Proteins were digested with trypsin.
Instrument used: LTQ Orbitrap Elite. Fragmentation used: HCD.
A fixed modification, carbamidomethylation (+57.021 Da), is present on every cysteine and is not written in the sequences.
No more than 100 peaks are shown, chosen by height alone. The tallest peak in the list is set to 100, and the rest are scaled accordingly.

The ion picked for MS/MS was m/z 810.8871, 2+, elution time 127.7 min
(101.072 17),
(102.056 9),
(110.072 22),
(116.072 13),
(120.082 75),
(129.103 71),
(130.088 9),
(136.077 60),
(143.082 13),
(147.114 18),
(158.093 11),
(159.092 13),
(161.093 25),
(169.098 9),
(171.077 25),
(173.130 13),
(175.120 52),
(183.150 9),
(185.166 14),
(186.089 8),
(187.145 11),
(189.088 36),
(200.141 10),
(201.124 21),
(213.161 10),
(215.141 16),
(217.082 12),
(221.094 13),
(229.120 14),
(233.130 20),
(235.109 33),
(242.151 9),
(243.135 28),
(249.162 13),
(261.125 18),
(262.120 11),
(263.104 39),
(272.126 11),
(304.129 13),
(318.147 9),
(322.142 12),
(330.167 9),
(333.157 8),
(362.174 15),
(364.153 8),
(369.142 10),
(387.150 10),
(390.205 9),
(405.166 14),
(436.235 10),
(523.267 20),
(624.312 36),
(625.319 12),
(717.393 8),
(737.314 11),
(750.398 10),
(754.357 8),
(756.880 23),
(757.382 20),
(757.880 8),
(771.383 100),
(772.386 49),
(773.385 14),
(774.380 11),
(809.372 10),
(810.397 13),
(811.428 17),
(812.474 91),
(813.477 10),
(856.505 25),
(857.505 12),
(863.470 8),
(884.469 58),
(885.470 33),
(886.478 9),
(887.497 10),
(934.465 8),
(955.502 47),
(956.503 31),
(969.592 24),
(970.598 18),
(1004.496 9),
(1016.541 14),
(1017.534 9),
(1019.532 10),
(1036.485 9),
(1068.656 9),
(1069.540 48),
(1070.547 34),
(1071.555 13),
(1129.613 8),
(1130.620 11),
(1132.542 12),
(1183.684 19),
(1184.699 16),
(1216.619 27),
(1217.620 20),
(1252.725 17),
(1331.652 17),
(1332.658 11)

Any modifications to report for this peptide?
Modifications to report: none.

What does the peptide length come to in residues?
Residues: 14.

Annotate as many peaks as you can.
175.120 [y1 +R] | 436.235 [y3 +FN] | 523.267 [y4 +S] | 624.312 [y5 +T] | 771.383 [y6 +F] | 884.469 [y7 +I] | 955.502 [y8 +A] | 1069.540 [y9 +N] | 1216.619 [y10 +F] | 1331.652 [y11 +D] | 189.088 [b2 +TS] | 405.166 [b4 +TD] | 737.314 [b7 +FNA] | 158.093 [y1-NH3] | 754.357 [y6-NH3] | 171.077 [b2-H2O] | 272.126 [b3-H2O] | 387.150 [b4-H2O] | 161.093 [a2] | 333.157 [FNA internal] | 364.153 [TDF internal] | 120.082 [immonium F] | 625.319 [y5 M+1] | 772.386 [y6 M+1] | 773.385 [y6 M+2] | 885.470 [y7 M+1] | 886.478 [y7 M+2] | 956.503 [y8 M+1] | 1070.547 [y9 M+1] | 1071.555 [y9 M+2] | 1217.620 [y10 M+1] | 1332.658 [y11 M+1]

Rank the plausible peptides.
TSTDFNAIFTSFNR
Certainty: confident